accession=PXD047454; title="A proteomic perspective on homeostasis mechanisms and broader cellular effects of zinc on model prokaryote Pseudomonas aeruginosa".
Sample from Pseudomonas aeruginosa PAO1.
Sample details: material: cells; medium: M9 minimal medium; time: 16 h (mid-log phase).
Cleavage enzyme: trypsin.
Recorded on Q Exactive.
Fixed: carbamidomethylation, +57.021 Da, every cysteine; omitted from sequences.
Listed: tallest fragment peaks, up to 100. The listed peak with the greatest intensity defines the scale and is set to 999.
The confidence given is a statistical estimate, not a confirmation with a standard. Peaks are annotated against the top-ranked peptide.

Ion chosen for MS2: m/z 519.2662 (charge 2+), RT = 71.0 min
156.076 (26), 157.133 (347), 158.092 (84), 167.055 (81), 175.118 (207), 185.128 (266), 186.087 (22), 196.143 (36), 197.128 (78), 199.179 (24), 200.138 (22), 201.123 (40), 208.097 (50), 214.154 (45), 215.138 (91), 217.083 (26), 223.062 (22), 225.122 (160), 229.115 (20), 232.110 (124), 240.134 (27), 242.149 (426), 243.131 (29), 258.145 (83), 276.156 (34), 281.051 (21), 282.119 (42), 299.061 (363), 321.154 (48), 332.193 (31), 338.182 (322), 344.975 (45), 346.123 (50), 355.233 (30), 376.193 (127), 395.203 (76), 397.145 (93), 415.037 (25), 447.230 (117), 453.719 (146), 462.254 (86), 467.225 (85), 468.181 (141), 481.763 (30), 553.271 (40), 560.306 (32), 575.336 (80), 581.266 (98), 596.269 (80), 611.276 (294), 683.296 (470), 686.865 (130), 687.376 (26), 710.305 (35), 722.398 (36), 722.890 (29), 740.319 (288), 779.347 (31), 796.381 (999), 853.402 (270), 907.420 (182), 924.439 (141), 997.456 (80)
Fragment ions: {"158.09": "y1-NH3", "175.12": "y1", "201.12": "internal LS", "214.15": "a2", "217.08": "internal SE", "225.12": "b2-NH3", "242.15": "b2", "321.15": "y2-NH3", "338.18": "y2", "346.12": "internal SEE", "355.23": "b3", "453.72": "y7-H2O²⁺", "467.23": "y3", "596.27": "y4", "683.30": "y5", "796.38": "y6", "907.42": "y7-NH3", "924.44": "y7"}
Best hit: IQLSEEYR
Reliability: 99%
Close rivals: none
Modified residues: none
Theoretical neutral mass: 1036.5189 Da
Matched intensity: 47%
Backbone bonds with an ion: 7 of 7
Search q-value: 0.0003
Protein's organism: Pseudomonas aeruginosa
Neutral mass: 1036.518 Da